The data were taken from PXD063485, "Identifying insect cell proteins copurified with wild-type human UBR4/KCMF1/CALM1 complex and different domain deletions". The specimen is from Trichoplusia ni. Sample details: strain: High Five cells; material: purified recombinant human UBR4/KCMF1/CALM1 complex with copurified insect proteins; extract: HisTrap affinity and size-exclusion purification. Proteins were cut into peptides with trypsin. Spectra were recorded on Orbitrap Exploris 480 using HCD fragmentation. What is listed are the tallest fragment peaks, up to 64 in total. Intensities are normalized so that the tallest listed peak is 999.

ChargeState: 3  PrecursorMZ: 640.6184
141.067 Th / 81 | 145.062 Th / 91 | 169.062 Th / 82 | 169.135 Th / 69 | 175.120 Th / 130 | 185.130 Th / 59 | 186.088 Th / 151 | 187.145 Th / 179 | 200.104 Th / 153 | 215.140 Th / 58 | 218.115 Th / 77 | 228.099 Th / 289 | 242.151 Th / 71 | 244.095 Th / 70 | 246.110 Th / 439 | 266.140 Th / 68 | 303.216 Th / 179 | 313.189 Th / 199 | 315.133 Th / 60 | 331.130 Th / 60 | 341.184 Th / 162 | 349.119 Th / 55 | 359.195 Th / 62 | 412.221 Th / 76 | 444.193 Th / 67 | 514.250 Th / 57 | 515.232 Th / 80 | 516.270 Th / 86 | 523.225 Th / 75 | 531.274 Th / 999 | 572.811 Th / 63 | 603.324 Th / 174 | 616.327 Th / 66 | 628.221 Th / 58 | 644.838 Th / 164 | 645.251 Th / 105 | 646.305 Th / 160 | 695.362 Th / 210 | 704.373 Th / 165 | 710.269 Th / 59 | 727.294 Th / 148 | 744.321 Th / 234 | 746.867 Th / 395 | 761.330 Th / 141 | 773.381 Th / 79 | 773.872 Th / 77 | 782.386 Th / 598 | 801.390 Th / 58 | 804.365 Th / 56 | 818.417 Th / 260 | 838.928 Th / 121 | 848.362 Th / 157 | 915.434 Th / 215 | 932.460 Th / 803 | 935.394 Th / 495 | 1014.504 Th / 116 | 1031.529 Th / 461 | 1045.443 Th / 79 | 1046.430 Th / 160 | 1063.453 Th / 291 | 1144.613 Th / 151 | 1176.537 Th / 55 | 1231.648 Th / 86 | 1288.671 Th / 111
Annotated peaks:
* 175.120 = y(1)
* 531.274 = y(4)
* 266.140 = y(4)(2+)
* 646.305 = y(5)
* 761.330 = y(6)
* 848.362 = y(7)
* 935.394 = y(8)
* 1063.453 = y(9)
* 1176.537 = y(10)
* 186.088 = b(2)
* 315.133 = b(3)
* 645.251 = b(6)
* 744.321 = b(7)
* 514.250 = y(4)-NH3
* 1045.443 = y(9)-H2O
* 1046.430 = y(9)-NH3
* 523.225 = y(9)-H2O(2+)
* 169.062 = b(2)-NH3
* 628.221 = b(6)-NH3
* 727.294 = b(7)-NH3
Top hit: ANESENVIQSSDDPMQR (99%)
Formula: C75H122N24O33S
Precursor error: +0.4 ppm
Cleavages seen: 11 of 16
Species: Trichoplusia ni
Neutral mass: 1918.833 Da